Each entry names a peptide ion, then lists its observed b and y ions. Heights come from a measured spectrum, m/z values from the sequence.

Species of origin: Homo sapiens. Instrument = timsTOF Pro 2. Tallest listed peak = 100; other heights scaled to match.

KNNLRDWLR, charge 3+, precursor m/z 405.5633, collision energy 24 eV
288.203/33% "y2", 373.209/50% "y5^2+", 429.751/26% "y6^2+", 470.272/6% "b4", 474.282/53% "y3"
486.772/74% "y7^2+", 543.794/100% "y8^2+", 589.309/51% "y4", 927.480/12% "b7"

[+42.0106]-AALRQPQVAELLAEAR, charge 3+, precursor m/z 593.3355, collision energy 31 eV
404.227/24% "b7^2+", 446.236/79% "y4", 453.761/76% "b8^2+", 454.277/72% "b4", 489.280/38% "b9^2+"
559.320/100% "y5", 582.336/46% "b5", 672.404/8% "y6", 740.915/9% "y13^2+", 797.457/19% "y14^2+"
801.446/45% "y7", 802.444/41% "b15^2+", 807.447/37% "b7", 832.976/42% "y15^2+", 872.484/33% "y8"
906.516/32% "b8", 971.552/15% "y9", 977.553/26% "b9", 1106.595/38% "b10", 1196.663/8% "y11"

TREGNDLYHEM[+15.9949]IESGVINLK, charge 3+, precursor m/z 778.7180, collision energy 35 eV
258.156/41% "b2", 260.197/67% "y2", 337.149/33% "b6^2+", 374.240/87% "y3", 444.220/33% "b4"
487.324/52% "y4", 543.752/100% "b9^2+", 586.392/18% "y5", 608.273/83% "b10^2+", 624.829/9% "y11^2+"
643.414/33% "y6", 673.290/40% "b6", 681.791/44% "b11^2+", 693.358/55% "y12^2+", 738.333/20% "b12^2+"
786.374/35% "b7", 802.854/49% "b13^2+", 831.432/10% "y14^2+", 859.488/63% "y8", 874.881/34% "b15^2+"
888.945/33% "y15^2+", 924.415/23% "b16^2+", 949.437/54% "b8", 972.572/67% "y9", 980.957/19% "b17^2+"
1037.979/54% "b18^2+", 1038.999/9% "y18^2+", 1086.496/19% "b9", 1119.608/17% "y10", 1248.650/41% "y11"

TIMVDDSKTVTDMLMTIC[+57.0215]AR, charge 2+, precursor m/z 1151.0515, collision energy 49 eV
406.187/97% "y3", 560.275/58% "b5", 675.302/97% "b6", 751.359/29% "y6", 762.334/100% "b7"
864.443/55% "y7", 1110.510/58% "y9", 1211.558/26% "y10", 1310.627/26% "y11", 1411.674/95% "y12"

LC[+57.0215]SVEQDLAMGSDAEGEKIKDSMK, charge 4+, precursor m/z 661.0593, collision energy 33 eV
278.153/16% "y2", 361.154/33% "b3", 365.185/19% "y3", 460.222/44% "b4", 480.212/55% "y4"
518.279/45% "y9^2+", 589.265/73% "b5", 608.307/58% "y5", 618.319/53% "y11^2+", 717.324/31% "b6"
719.348/72% "y13^2+", 721.391/61% "y6", 747.859/70% "y14^2+", 813.379/39% "y15^2+", 832.351/19% "b7"
848.898/100% "y16^2+", 1016.472/17% "b9", 1164.593/42% "y10"

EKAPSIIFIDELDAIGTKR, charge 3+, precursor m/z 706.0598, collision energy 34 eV
258.145/37% "b2", 323.206/61% "y6^2+", 329.182/32% "b3", 380.719/46% "y7^2+", 426.235/51% "b4"
437.261/100% "y8^2+", 443.755/49% "b8^2+", 461.283/32% "y4", 501.783/32% "y9^2+", 513.267/23% "b5"
557.811/19% "b10^2+", 559.296/18% "y10^2+", 574.367/30% "y5", 615.838/55% "y11^2+", 626.351/15% "b6"
645.404/52% "y6", 689.372/33% "y12^2+", 736.388/38% "b13^2+", 739.435/17% "b7", 745.914/19% "y13^2+"
760.431/61% "y7", 802.456/17% "y14^2+", 845.972/30% "y15^2+", 873.515/7% "y8", 886.503/27% "b8"
894.499/32% "y16^2+", 907.483/40% "b17^2+", 930.017/16% "y17^2+", 999.587/18% "b9", 1002.558/21% "y9"
1114.614/7% "b10", 1117.585/7% "y10", 1230.669/8% "y11", 1377.737/16% "y12", 1490.821/36% "y13"

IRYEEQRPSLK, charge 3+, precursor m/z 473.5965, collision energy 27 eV
364.724/100% "y6^2+", 429.246/73% "y7^2+", 433.256/43% "b3", 444.282/22% "y4", 488.254/39% "b7^2+"
536.780/62% "b8^2+", 562.298/33% "b4", 575.299/34% "y9^2+", 580.296/76% "b9^2+", 636.838/61% "b10^2+"
653.349/43% "y10^2+", 691.341/63% "b5", 857.484/48% "y7", 1159.585/10% "b9"

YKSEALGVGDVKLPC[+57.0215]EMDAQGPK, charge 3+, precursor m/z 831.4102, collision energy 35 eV
244.166/83% "y2", 500.283/71% "y5", 566.742/30% "y10^2+", 623.284/83% "y11^2+", 680.877/80% "b13^2+"
692.361/17% "b6", 794.379/43% "y14^2+", 822.890/59% "y15^2+", 875.393/32% "y8", 1020.500/88% "b10"
1119.568/30% "b11", 1125.032/100% "b21^2+", 1132.476/35% "y10"

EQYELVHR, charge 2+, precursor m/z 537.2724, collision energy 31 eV
258.108/16% "b2", 312.178/76% "y2", 411.246/83% "y3", 421.172/5% "b3", 524.330/71% "y4"
550.214/26% "b4", 653.373/97% "y5", 762.367/12% "b6", 816.436/100% "y6", 899.426/14% "b7"
944.495/4% "y7"

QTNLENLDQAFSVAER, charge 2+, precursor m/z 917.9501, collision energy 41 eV
230.114/72% "b2", 304.162/24% "y2", 344.156/100% "b3", 375.199/62% "y3", 457.241/40% "b4"
474.267/60% "y4", 561.299/42% "y5", 586.283/18% "b5", 700.326/43% "b6", 708.367/31% "y6"
779.405/31% "y7", 813.410/21% "b7", 907.463/58% "y8", 928.437/19% "b8", 1022.490/20% "y9"
1056.496/18% "b9", 1127.533/28% "b10", 1135.574/25% "y10", 1249.617/49% "y11", 1274.601/10% "b11"
1361.633/21% "b12", 1378.660/82% "y12", 1460.702/42% "b13", 1491.744/22% "y13", 1605.787/21% "y14"

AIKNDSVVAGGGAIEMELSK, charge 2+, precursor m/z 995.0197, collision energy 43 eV
347.229/44% "y3", 476.271/41% "y4", 542.293/90% "b5", 607.312/95% "y5", 728.394/72% "b7"
736.355/41% "y6", 827.462/38% "b8", 849.439/100% "y7", 898.499/66% "b9", 955.521/18% "b10"
977.497/38% "y9", 1034.519/49% "y10", 1091.540/67% "y11", 1140.601/48% "b13", 1162.577/39% "y12"
1261.646/16% "y13", 1382.727/16% "b15", 1447.746/67% "y15", 1562.773/36% "y16"

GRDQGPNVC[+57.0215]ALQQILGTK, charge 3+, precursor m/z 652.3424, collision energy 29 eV
248.160/38% "y2", 305.182/42% "y3", 363.170/65% "b7^2+", 394.237/100% "y7^2+", 412.704/67% "b8^2+"
418.266/40% "y4", 450.779/32% "y8^2+", 457.215/30% "b4", 486.298/14% "y9^2+", 492.719/39% "b9^2+"
514.237/18% "b5", 528.238/44% "b10^2+", 531.350/16% "y5", 566.313/43% "y10^2+", 584.780/65% "b11^2+"
611.290/7% "b6", 648.809/17% "b12^2+", 659.409/16% "y6", 712.839/37% "b13^2+", 725.333/57% "b7"
769.381/35% "b14^2+", 787.467/62% "y7", 824.401/17% "b8", 900.551/37% "y8", 971.588/35% "y9"
984.432/18% "b9", 1055.469/38% "b10", 1131.619/38% "y10", 1168.553/30% "b11"